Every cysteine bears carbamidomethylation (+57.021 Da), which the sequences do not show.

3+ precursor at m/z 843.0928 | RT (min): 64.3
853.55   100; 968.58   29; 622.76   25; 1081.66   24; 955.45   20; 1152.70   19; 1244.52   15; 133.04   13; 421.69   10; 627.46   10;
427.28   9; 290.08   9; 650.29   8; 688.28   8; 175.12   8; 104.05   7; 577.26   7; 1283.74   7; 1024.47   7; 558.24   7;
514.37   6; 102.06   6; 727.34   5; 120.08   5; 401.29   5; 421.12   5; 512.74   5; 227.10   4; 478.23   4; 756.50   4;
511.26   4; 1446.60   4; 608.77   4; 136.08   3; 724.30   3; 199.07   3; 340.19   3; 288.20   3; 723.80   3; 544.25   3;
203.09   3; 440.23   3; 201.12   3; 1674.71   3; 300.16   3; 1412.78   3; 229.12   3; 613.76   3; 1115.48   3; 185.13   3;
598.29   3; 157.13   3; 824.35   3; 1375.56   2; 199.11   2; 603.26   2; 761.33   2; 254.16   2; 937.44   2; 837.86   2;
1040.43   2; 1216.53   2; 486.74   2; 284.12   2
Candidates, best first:
#1 PRGEASEDLCEMALDPELLLLR (almost certain, 99%)
Modified residues: only the fixed ones
Theoretical neutral mass: 2526.2458 Da
Mass error: +4.3 ppm
Matched intensity: 88%
Protein: Cell cycle and apoptosis regulator protein 2 (CCAR2, Q8N163)
Order not shown by the fragments: P1-R2, G3-E4
Peaks accounted for:
- 102.06: immonium E
- 104.05: immonium M
- 133.04: immonium C(cam)
- 157.13: int(AL-CO)
- 175.12: y1
- 185.13: int(AL)
- 199.11: int(PE-CO)
- 201.12: int(DL-CO)
- 203.09: int(MA)
- 227.10: int(PE)
- 229.12: int(DL)
- 254.16: b2
- 288.20: y2
- 290.08: int(CE)
- 300.16: int(ALD)
- 340.19: int(PEL)
- 401.29: y3
- 421.12: int(CEM)
- 421.69: b8 2+
- 427.28: y7 2+
- 440.23: b4
- 478.23: b9 2+
- 511.26: b5
- 514.37: y4
- 558.24: b10 2+
- 598.29: b6
- 613.76: b11-H2O 2+
- 622.76: b11 2+
- 627.46: y5
- 688.28: b12 2+
- 723.80: b13 2+
- 724.30: b13 2+ isotope
- 727.34: b7
- 756.50: y6
- 824.35: b8-H2O
- 837.86: b15 2+
- 853.55: y7
- 937.44: b9-H2O
- 955.45: b9
- 968.58: y8
- 1081.66: y9
- 1115.48: b10
- 1152.70: y10
- 1216.53: a11
- 1244.52: b11
- 1283.74: y11
- 1375.56: b12
- 1412.78: y12
- 1446.60: b13
- 1674.71: b15

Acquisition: Sample organism: Homo sapiens. Experimental condition: strain: HEK293; material: cells; method: SILAC labelling; fraction: 06. enzyme=trypsin. MS/MS fragmentation: HCD.